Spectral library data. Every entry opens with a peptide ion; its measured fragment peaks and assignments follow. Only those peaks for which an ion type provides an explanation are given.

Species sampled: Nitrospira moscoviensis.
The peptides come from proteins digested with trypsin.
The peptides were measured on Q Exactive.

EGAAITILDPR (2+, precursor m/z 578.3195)
-----
  827.496: 4 y7
  714.412: 11 y6
  613.359: 2 y5
  525.265: 3 b6-H2O
  329.144: 6 b4
  326.168: 1 internal-LDP
  311.134: 10 b4-H2O
  301.150: 3 a4
  272.170: 100 y2
  258.107: 10 b3
  255.145: 4 y2-NH3
  254.159: 2 y2-H2O
  240.097: 7 b3-H2O
  215.138: 3 internal-IT
  213.086: 2 internal-DP
  200.101: 2 internal-GAA
  197.127: 1 internal-IT-H2O
  187.143: 3 internal-IT-CO
  187.071: 6 b2
  185.128: 2 internal-AI
  175.118: 8 y1
  169.060: 2 b2-H2O
  158.092: 1 y1-NH3
  157.133: 2 internal-AI-CO
  143.081: 2 internal-AA
  129.065: 1 internal-GA
  102.055: 3 a1
  101.071: 1 internal-GA-CO
  86.097: 21 imm L/I
  84.045: 2 imm E-H2O
-----
Estimated confidence: confident, 99%